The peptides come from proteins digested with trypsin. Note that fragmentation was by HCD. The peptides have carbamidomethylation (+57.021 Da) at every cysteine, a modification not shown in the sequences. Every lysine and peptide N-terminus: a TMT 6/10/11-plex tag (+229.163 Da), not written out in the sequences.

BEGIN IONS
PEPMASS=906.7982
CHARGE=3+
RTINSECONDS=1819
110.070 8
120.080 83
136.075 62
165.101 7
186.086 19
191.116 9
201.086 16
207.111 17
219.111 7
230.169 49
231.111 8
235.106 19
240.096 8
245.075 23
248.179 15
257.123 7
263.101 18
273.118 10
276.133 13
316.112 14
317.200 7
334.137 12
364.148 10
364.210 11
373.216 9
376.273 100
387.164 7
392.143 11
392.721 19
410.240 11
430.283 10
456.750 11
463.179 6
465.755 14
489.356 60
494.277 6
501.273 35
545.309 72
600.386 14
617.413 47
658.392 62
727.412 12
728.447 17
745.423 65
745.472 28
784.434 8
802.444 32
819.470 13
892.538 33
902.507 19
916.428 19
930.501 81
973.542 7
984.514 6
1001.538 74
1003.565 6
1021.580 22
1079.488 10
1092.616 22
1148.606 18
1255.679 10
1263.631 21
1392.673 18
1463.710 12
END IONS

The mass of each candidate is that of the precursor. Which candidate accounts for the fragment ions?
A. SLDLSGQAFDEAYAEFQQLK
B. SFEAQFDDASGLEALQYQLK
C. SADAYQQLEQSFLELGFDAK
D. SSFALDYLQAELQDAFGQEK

Answer: A, SLDLSGQAFDEAYAEFQQLK. Totals of matched b and y ions: 20 for A, 4 for B, 2 for C and 2 for D.

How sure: almost certain
Peak annotations:
ion	m/z
y1	376.273
y2	489.356
y3	617.413
y4	745.472
y5	892.538
y6	1021.580
y7	1092.616
y8	1255.679
b1	317.200
b2	430.283
b3	545.309
b4	658.392
b5	745.423
b6	802.444
b7	930.501
b8	1001.538
b9	1148.606
b10	1263.631
b11	1392.673
b12	1463.710
y3-NH3	600.386
y4-NH3	728.447
y6-H2O	1003.565
b5-H2O	727.412
b6-H2O	784.434
b8-NH3	984.514
a7	902.507
a8	973.542
internal GQ	186.086
internal AF-CO	191.116
internal EA	201.086
internal AY-CO	207.111
internal AF	219.111
internal AY	235.106
internal DE	245.075
internal QQ	257.123
internal FD	263.101
internal SGQ	273.118
internal FQ	276.133
internal DEA	316.112
internal AFD	334.137
internal EAY	364.148
internal FDE	392.143
internal AFDE	463.179
imm F	120.080
imm Y	136.075
tag ion	230.169